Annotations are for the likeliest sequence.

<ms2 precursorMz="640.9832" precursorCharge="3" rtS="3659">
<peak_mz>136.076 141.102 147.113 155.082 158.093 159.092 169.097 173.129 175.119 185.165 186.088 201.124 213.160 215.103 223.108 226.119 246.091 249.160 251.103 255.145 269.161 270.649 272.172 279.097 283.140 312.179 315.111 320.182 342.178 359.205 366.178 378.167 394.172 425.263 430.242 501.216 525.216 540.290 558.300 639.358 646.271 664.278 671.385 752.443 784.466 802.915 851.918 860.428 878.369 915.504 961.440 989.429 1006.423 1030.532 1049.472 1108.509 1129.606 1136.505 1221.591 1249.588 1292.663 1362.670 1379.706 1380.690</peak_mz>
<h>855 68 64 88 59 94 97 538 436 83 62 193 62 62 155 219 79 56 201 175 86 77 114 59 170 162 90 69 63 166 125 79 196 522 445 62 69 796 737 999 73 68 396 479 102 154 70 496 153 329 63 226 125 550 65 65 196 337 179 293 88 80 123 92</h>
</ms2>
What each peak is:
175.119	y1 +R
312.179	y2 +H
425.263	y3 +I
540.290	y4 +D
270.649	y4++
639.358	y5 +V
320.182	y5++
752.443	y6 +L
915.504	y7 +Y
1030.532	y8 +D
1129.606	y9 +V
1292.663	y10 +Y
1379.706	y11 +S
226.119	b3 +AGP
1006.423	b10
158.093	y1-NH3
1362.670	y11-NH3
394.172	b5-NH3
525.216	b6-NH3
141.102	int(PA-CO)
155.082	int(GP)
169.097	int(PA)
185.165	int(LV-CO)
186.088	int(AN)
213.160	int(LV)
215.103	int(VD)
223.108	int(SY-CO)
246.091	int(NM)
251.103	int(SY)
279.097	int(DY)
283.140	int(PAN)
366.178	int(DIH)
378.167	int(YVD)
501.216	int(PANMS)
664.278	int(PANMSY)
136.076	Y immonium
Proposed peptide: AGPANMSYVDYLVDIHR [secure]
Modifications: none | Chemical formula: C85H129N23O26S | Mass error: +4.1 ppm | Share of listed intensity explained: 59% | Bond coverage: 12 of 16

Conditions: Proteolysis: trypsin. For these spectra the fragmentation method was HCD.